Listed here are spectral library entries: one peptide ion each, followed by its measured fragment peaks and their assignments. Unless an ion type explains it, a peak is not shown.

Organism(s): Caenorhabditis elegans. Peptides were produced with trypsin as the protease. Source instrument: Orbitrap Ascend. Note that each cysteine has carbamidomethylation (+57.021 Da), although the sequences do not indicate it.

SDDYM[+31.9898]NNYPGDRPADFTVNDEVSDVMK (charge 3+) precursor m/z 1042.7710
136.0757 5 immonium Y
278.1536 5 y2
318.0923 13 b3
377.2211 5 y3
579.2809 7 y5
644.1857 4 b5
807.3893 5 y7
855.2403 8 b7-17
872.2748 5 b7
922.4144 5 y8
1018.3106 12 b8-17
1035.3358 12 b8
1036.4634 12 y9
1037.4607 14 y9 M+1
1046.4867 65 y19^2+
1046.9871 100 y19^2+ M+1
1128.0155 11 y20^2+
1128.5181 19 y20^2+ M+1
1135.5250 6 y10
1185.0345 5 y21^2+
1185.5422 10 y21^2+ M+1
1236.5829 6 y11
1242.0598 8 y22^2+
1242.5634 16 y22^2+ M+1
1323.5751 6 y23^2+
1324.0815 10 y23^2+ M+1
1383.6460 5 y12
1384.6390 6 y12 M+1
Confidence in the match: highly likely